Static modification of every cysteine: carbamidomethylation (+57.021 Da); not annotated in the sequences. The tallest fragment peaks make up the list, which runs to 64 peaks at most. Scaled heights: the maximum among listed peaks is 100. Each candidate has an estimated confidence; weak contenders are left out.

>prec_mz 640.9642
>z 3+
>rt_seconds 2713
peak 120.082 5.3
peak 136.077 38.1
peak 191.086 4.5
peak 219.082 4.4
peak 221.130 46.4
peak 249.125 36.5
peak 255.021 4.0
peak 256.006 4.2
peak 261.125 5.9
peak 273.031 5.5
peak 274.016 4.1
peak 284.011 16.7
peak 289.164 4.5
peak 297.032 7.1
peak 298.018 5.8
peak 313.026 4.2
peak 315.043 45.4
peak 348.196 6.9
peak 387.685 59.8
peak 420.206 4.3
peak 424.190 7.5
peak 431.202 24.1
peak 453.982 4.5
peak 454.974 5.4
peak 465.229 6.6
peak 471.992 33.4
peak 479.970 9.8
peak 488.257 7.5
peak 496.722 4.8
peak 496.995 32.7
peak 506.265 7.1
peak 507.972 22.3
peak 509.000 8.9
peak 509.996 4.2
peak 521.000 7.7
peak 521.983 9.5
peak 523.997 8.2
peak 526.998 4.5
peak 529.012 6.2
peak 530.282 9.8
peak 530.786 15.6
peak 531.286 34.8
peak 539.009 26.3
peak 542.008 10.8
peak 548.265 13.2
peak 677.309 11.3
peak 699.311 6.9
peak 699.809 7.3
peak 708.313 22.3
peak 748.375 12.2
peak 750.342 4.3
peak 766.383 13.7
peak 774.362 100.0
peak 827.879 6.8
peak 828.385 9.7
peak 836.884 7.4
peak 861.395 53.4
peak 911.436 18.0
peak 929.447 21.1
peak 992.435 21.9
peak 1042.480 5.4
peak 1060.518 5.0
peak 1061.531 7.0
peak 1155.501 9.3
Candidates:
1. TFVGTPYYMSPEQMNR, 99%
PTMs: none
Monoisotopic mass: 1919.8546 Da
Error: +8.4 ppm
Intensity explained: 62%
Protein's organism: Homo sapiens
Measured neutral mass: 1919.871 Da
Residues the ladder does not order: T1-F2, G4-T5, P6-Y7, N15-R16
Fragment annotation: {"774.362": "y6+", "387.685": "y6++", "861.395": "y7+", "221.130": "a2+", "136.077": "imm(Y)", "249.125": "b2+", "431.202": "y7++", "708.313": "y11++", "992.435": "y8+", "929.447": "b8+", "911.436": "b8-H2O+", "766.383": "b7+", "548.265": "y4+", "748.375": "b7-H2O+", "677.309": "y5+", "828.385": "y14-H2O++ iso1", "1155.501": "y9+", "424.190": "int PYY", "488.257": "b5-H2O+", "836.884": "y14++", "699.809": "y11-H2O++ iso1", "506.265": "b5+", "699.311": "y11-H2O++", "348.196": "b3+", "827.879": "y14-H2O++", "261.125": "int PY", "1042.480": "b9-H2O+", "120.082": "imm(F)", "496.722": "y8++", "191.086": "int MS-CO", "289.164": "y2+", "219.082": "int MS", "420.206": "y3+"}

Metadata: Sample from Homo sapiens. The digest was prepared with trypsin. The peptide ions were fragmented by HCD.